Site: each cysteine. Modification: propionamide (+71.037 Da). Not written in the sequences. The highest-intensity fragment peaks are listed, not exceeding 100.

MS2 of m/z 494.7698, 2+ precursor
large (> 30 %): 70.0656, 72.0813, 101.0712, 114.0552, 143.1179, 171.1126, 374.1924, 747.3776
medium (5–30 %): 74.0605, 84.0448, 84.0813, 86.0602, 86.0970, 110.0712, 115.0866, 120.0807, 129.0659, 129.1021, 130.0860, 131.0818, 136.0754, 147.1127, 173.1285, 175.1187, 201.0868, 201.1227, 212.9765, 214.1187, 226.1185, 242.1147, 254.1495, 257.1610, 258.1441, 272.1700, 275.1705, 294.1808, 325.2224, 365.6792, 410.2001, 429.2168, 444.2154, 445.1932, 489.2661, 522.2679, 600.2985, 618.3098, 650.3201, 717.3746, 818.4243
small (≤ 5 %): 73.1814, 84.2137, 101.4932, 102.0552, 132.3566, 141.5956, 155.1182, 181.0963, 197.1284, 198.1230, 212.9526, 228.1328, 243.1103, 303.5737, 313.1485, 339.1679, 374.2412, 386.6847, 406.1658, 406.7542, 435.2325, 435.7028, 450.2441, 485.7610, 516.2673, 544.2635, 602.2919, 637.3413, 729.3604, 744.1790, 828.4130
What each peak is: y1+ +K = 147.1127, y2+ +Q = 275.1705, y3+ +V = 374.2412, y4+ +D = 489.2661, y5+ +E = 618.3098, y6+ +V = 717.3746, y7+ +T = 818.4243, b2+ +AV = 171.1126, y1-H2O+ = 129.1021, y1-NH3+ = 130.0860, y2-H2O+ = 257.1610, y2-NH3+ = 258.1441, y5-H2O+ = 600.2985, y8-H2O++ = 450.2441, b3-H2O+ = 254.1495, a2+ = 143.1179, precursor-H2O++ = 485.7610, internal-TVED = 445.1932, imm. V = 72.0813, imm. T = 74.0605, imm. E-H2O = 84.0448, imm. K-NH3 = 84.0813, imm. Q = 101.0712, imm. E = 102.0552
Suggested sequence: AVTVEDVQK [99%]
Formula: C42H73N11O16
Theoretical neutral mass: 987.5237 Da
Error: +1.4 ppm
Backbone bonds with an ion: 7 of 8
Protein match: Phosphoserine aminotransferase (PSAT1, A0A3S5ZPF7)
Location: 416-424
Organism: Bos taurus

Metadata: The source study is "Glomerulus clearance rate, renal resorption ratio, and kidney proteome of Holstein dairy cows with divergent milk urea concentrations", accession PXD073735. Sample: Bos taurus. Experimental condition: strain: German Holstein; material: kidney cortex and medulla; medium: total mixed ration, 15% crude protein. Protease for the digest: trypsin. Instrument: Q Exactive HF.